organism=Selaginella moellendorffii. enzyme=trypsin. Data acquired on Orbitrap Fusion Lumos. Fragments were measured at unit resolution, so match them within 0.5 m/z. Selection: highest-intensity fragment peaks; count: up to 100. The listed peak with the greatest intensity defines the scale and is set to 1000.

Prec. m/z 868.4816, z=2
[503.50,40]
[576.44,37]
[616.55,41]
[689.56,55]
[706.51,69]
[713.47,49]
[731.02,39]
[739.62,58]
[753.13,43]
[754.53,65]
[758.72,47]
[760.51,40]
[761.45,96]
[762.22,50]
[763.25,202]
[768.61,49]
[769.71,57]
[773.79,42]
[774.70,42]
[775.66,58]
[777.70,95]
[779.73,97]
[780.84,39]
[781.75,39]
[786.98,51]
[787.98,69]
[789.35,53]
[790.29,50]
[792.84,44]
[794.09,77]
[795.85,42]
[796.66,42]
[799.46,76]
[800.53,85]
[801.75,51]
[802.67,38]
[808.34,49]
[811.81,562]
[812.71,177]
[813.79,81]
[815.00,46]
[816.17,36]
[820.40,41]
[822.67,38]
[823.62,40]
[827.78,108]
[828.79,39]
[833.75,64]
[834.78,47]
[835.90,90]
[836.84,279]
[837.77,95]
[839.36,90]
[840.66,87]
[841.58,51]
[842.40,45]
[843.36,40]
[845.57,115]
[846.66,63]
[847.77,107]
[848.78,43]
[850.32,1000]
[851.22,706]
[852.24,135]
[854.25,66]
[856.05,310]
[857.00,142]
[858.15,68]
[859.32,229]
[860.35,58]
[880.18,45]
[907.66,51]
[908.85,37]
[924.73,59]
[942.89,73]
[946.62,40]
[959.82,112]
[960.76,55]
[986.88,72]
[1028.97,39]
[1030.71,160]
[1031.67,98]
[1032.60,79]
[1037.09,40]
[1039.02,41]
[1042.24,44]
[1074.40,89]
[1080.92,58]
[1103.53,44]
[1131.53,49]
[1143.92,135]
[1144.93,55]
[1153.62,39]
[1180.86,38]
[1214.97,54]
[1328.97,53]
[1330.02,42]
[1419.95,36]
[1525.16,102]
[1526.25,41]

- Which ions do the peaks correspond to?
  y4 at 503.50, b6-17 at 576.44, y5 at 616.55, b7-17 at 689.56, y14(2+) at 763.25, b8 at 777.70, y15(2+) at 811.81, y7 at 812.71, y7+i at 813.79, b9-17 at 907.66, b9-17+i at 908.85, b9 at 924.73, y8 at 959.82, y8+i at 960.76, y9 at 1030.71, y9+i at 1031.67, y10 at 1143.92, y10+i at 1144.93, y11 at 1214.97, y12 at 1328.97, y12+i at 1330.02, b13 at 1419.95, y14 at 1525.16, y14+i at 1526.25

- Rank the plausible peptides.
  NPPVNALAM[+15.9949]PVLWGLK (prob. 0.99)

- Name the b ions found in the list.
  b8, b9 and b13.